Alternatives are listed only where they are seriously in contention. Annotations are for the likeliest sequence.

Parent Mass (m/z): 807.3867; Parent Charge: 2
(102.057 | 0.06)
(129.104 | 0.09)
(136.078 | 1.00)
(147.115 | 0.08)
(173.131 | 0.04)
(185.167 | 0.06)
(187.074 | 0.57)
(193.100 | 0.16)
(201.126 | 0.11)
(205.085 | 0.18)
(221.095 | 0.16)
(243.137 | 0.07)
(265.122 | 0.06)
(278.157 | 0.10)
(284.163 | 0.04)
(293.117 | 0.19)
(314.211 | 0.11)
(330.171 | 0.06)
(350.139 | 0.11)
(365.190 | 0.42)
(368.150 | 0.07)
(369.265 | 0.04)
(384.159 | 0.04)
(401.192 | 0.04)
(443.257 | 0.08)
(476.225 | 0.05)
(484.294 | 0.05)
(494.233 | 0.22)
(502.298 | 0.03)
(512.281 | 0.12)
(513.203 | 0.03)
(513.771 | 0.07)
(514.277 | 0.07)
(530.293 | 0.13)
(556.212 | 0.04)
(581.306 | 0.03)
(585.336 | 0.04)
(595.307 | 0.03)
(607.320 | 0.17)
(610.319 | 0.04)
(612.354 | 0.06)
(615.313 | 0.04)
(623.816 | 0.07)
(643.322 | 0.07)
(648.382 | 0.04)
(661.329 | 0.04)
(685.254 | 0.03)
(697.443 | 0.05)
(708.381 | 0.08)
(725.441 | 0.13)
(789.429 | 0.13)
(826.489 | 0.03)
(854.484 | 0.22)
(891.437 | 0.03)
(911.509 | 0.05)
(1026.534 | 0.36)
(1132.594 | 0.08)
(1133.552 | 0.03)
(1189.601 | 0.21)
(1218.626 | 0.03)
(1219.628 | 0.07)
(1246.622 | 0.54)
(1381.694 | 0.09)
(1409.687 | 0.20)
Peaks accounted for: y2 at 205.085 | y3 at 368.150 | b3 at 369.265 | b4 at 484.294 | b5 at 612.354 | b6 at 725.441 | b7 at 854.484 | b8 at 911.509 | b9 at 1026.534 | b9²⁺ at 513.771 | b10 at 1189.601 | b10²⁺ at 595.307 | b11 at 1246.622 | b11²⁺ at 623.816 | b12 at 1409.687 | y2-H2O at 187.074 | y3-H2O at 350.139 | y6-H2O at 685.254 | a2 at 185.167 | a6 at 697.443 | a7 at 826.489 | a11 at 1218.626 | a12 at 1381.694 | internal YG-CO at 193.100 | internal YG at 221.095 | internal LE at 243.137 | internal YE-CO at 265.122 | internal YE at 293.117 | internal YGY at 384.159 | internal YGYE at 513.203 | Imm-E at 102.057 | Imm-Y at 136.078 | b9²⁺+i at 514.277
Putative peptide: IVRDQLEGDYGYEG - 0.99
Modifications: none
Theoretical neutral mass: 1612.7369 Da
Error: +13.6 ppm
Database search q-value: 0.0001
Protein match: Cell division ATP-binding protein FtsE (ftsE, A0A2R7ZY26)
Location: 215-228
Measured neutral mass: 1612.759 Da
Residues whose order the peaks leave open: I1-R3, E13-G14

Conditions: The protease used was trypsin. Acquired on Q Exactive HF-X with HCD.